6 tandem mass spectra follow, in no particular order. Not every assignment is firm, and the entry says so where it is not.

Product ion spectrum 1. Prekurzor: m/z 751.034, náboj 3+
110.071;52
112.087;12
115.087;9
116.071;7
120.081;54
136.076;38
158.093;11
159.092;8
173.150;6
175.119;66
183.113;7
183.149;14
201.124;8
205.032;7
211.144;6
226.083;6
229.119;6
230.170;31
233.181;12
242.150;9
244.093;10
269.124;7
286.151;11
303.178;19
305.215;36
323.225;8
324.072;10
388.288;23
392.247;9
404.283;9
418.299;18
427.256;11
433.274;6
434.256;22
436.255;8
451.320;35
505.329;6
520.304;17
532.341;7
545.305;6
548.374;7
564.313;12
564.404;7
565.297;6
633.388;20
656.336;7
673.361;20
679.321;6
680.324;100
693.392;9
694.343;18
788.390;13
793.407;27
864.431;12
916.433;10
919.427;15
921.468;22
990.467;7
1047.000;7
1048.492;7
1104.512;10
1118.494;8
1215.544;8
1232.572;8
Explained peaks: y1 +R = 175.119, y2 +Q = 303.178, y7 = 916.433, y9 +SD = 1118.494, y11++ +IR = 694.343, b1 +[+304.2071]-S = 392.247, b2 +L = 505.329, b5 +EDD = 864.431, y1-NH3 = 158.093, y2-NH3 = 286.151, immonium R-NH3 = 112.087, immonium F = 120.081, intact tag = 305.215
Top candidate: [+304.2071]-SLEDDIRSDTSFMFQR - probable
Elemental formula: C90[13C]7H152N24[15N]2O33S; Matched intensity: 27%; Precursor neutral mass: 2250.080 Da; Order not fixed by the main ion series: E3-D5, I6-R7, S8-D9, T10-F14

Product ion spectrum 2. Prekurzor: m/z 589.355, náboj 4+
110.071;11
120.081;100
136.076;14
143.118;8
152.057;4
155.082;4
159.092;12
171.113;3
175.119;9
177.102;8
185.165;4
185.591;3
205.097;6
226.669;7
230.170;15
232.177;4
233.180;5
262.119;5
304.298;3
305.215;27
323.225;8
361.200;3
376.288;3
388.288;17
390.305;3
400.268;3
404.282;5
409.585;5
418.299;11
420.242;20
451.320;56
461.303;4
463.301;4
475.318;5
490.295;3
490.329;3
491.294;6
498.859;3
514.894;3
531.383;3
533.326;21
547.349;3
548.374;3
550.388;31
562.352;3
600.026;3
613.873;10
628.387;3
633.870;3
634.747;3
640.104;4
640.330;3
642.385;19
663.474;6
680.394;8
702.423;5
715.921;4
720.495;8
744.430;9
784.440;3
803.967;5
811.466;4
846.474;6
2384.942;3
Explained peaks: y1 +K[+304.2071] = 451.320, y2 +V = 550.388, y3 +L = 663.474, y4 +G = 720.495, b1 +[+304.2071]-D = 420.242, b2 +I = 533.326, b3 +F = 680.394, b5++ +NK[+304.2071] = 613.873, b6++ +G = 642.385, b7++ +F = 715.921, b8++ +G = 744.430, b10++ +FG = 846.474, b6-NH3++ = 633.870, internal-GL-CO = 143.118, internal-GL = 171.113, internal-GF-CO = 177.102, internal-GF = 205.097, internal-FN = 262.119, internal-K[+304.2071]G = 490.329, internal-NK[+304.2071] = 547.349, immonium F = 120.081, intact tag = 305.215
Top candidate: [+304.2071]-DIFNK[+304.2071]GFGFGLVK[+304.2071] - confident
Elemental formula: C94[13C]21H179N19[15N]6O26; Matched intensity: 62%; Precursor neutral mass: 2353.391 Da; Order not fixed by the main ion series: N4-K5

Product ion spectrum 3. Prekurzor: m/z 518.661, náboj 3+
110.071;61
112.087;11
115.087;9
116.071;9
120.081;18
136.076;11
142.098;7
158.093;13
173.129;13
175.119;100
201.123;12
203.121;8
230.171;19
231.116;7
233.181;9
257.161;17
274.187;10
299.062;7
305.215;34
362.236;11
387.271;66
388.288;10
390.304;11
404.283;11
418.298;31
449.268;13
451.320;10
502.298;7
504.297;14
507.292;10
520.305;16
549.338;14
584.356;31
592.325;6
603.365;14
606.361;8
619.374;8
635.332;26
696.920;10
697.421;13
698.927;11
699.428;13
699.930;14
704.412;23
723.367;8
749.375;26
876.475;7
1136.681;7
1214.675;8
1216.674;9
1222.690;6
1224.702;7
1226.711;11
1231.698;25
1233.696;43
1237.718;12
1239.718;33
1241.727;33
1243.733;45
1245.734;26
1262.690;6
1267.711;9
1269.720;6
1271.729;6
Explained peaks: y1 +R = 175.119, y2 +V = 274.187, y3 +L = 387.271, y4 +D = 502.298, y7 +MAK[+304.2071] = 1136.681, b1 +[+304.2071]-I = 418.298, b2 +M = 549.338, b5++ +AK[+304.2071]D = 584.356, y1-NH3 = 158.093, y2-NH3 = 257.161, a1 = 390.304, internal-AK[+304.2071]D = 619.374, immonium R-NH3 = 112.087, intact tag = 305.215
Top candidate: [+304.2071]-IMAK[+304.2071]DLVR - confident
Elemental formula: C57[13C]14H126N14[15N]4O17S; Matched intensity: 33%; Precursor neutral mass: 1552.961 Da; Order not fixed by the main ion series: A3-K4

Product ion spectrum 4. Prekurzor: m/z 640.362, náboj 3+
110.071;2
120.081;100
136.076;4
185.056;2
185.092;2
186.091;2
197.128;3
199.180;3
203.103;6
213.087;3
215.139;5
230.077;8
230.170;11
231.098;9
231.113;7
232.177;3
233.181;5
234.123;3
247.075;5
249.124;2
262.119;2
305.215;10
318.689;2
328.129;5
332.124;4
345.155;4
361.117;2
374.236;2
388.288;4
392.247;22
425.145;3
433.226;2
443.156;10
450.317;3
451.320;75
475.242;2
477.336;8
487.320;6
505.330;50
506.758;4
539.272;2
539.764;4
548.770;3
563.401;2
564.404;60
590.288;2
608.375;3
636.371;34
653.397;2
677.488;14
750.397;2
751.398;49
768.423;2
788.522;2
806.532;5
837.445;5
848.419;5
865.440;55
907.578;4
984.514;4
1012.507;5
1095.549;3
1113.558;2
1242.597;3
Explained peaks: y1 +K[+304.2071] = 451.320, y2 +I = 564.404, y3 +I = 677.488, y4 +E = 806.532, y5 +T = 907.578, b1 +[+304.2071]-S = 392.247, b2 +I = 505.330, b3 +M = 636.371, b4 +D = 751.398, b5 +N = 865.440, b6 +F = 1012.507, b7 +T = 1113.558, b8 +E = 1242.597, y4-H2O = 788.522, b2-H2O = 487.320, b5-NH3 = 848.419, b7-H2O = 1095.549, a2 = 477.336, a3 = 608.375, a5 = 837.445, a6 = 984.514, internal-TE-CO = 203.103, internal-TE-H2O = 213.087, internal-DN = 230.077, internal-TE = 231.098, internal-FT-H2O = 231.113, internal-NF-CO = 234.123, internal-MD = 247.075, internal-FT = 249.124, internal-NF = 262.119, internal-MDN = 361.117, immonium F = 120.081, intact tag = 305.215
Top candidate: [+304.2071]-SIMDNFTEIIK[+304.2071] - confident
Elemental formula: C74[13C]14H145N15[15N]4O25S; Matched intensity: 84%; Precursor neutral mass: 1918.064 Da; Order not fixed by the main ion series: none

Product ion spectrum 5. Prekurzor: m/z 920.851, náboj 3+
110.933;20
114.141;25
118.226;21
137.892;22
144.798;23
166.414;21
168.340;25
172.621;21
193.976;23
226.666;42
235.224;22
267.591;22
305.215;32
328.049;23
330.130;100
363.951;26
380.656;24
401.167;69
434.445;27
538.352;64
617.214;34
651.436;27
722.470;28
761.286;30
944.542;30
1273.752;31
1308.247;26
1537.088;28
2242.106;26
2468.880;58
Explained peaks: y2 +SK[+304.2071] = 538.352, y3 +I = 651.436, y4 +A = 722.470, b3 +[+42.0106]-TDA = 330.130, b4 +A = 401.167, intact tag = 305.215
Top candidate: [+42.0106]-TDAAVSFAK[+304.2071]DFLAGGVAAAISK[+304.2071] - possible
Precursor neutral mass: 2759.531 Da

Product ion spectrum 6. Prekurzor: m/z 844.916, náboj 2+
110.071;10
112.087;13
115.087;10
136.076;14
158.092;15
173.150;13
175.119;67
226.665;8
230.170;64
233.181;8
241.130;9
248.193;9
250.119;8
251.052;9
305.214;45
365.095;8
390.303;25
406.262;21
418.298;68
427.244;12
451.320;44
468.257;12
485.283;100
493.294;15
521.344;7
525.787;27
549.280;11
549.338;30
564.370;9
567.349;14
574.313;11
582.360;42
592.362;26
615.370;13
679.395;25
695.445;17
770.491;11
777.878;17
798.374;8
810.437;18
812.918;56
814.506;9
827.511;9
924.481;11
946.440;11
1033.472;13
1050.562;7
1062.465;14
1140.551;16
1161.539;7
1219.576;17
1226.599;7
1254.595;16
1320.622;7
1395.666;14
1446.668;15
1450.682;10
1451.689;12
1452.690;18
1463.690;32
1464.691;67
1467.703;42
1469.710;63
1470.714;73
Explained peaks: y1 +R = 175.119, y4 +NLM[+15.9949] = 549.280, b1 +[+304.2071]-T = 406.262, b2 +S = 493.294, b3 +V = 592.362, b4 +S = 679.395, b5 +M = 810.437, b6 +N = 924.481, b8 +TD = 1140.551, b9 +N = 1254.595, y1-NH3 = 158.092, y4-CH4SO = 485.283, y8-CH4SO = 946.440, y9-CH4SO = 1033.472, y11-CH4SO = 1219.576, a3 = 564.370, a9 = 1226.599, parent-CH4SO++ = 812.918, immonium R-NH3 = 112.087, intact tag = 305.214
Top candidate: [+304.2071]-TSVSMNTDNLM[+15.9949]R - confident
Elemental formula: C61[13C]7H118N18[15N]2O25S2; Matched intensity: 36%; Precursor neutral mass: 1687.817 Da; Order not fixed by the main ion series: T7-D8, L10-M11

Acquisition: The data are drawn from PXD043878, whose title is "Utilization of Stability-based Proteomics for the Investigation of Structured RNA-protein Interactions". Taxon: Homo sapiens. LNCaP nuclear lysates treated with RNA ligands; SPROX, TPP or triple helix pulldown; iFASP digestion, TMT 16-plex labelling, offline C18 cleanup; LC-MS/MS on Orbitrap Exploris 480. Conditions of this sample: strain: LNCaP; material: nuclear lysate. Proteins were subjected to digestion with trypsin. Acquisition details: instrument Orbitrap Exploris 480, fragmentation HCD.